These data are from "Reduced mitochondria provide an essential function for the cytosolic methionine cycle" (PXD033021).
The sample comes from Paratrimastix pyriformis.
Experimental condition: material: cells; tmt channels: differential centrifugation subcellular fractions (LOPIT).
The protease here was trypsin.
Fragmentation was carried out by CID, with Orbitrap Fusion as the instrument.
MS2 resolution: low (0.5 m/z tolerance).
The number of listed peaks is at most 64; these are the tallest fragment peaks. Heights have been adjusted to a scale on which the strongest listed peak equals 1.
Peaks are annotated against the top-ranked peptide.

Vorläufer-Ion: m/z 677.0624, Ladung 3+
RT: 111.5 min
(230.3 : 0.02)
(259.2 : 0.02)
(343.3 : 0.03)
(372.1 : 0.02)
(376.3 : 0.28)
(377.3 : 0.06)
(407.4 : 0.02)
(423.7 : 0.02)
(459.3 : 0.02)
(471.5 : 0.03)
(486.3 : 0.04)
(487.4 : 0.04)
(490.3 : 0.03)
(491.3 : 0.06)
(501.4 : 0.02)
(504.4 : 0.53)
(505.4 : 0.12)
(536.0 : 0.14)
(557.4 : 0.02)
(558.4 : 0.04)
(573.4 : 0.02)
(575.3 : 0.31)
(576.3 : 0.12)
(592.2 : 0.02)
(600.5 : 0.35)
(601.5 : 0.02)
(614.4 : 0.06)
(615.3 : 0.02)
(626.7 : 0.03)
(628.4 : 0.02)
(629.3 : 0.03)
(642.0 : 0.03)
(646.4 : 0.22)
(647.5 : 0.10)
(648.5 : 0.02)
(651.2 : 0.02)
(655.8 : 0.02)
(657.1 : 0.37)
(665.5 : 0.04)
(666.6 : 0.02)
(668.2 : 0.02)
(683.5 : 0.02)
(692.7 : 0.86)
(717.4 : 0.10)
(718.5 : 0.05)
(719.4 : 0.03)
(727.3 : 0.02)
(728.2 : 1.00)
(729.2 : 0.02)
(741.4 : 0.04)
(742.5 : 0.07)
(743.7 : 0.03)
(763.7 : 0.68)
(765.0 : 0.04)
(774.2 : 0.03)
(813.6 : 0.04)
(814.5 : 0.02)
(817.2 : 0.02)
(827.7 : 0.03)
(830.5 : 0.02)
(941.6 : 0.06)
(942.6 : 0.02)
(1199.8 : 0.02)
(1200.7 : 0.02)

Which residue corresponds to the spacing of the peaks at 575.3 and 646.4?
The interval measures 71.1 and matches alanine (A), residue mass 71.0.

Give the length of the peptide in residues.
It has 15 residues.

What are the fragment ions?
728.2 [b12²⁺]; 692.7 [b11²⁺]; 763.7 [b13²⁺]; 504.4 [y2]; 657.1 [b10²⁺]; 600.5 [b9²⁺]; 575.3 [y3]; 376.3 [y1]; 646.4 [y4]; 536.0 [b8²⁺ or y8-H2O²⁺]; 576.3 [y3+i]; 505.4 [y2+i]; 717.4 [y5]; 647.5 [y4+i]; 742.5 [b5]; 614.4 [b4]; 377.3 [y1+i]; 941.6 [b7]; 718.5 [y5+i]; 558.4 [y3-NH3]; 487.4 [y2-NH3]; 765.0 [y12²⁺]; 830.5 [y6]; 501.4 [b3]; 615.3 [b4+i]; 557.4 [y3-H2O]

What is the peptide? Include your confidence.
[TMT6plex]-ASLIQAQEELAAAQK[TMT6plex]
Reliability: 99%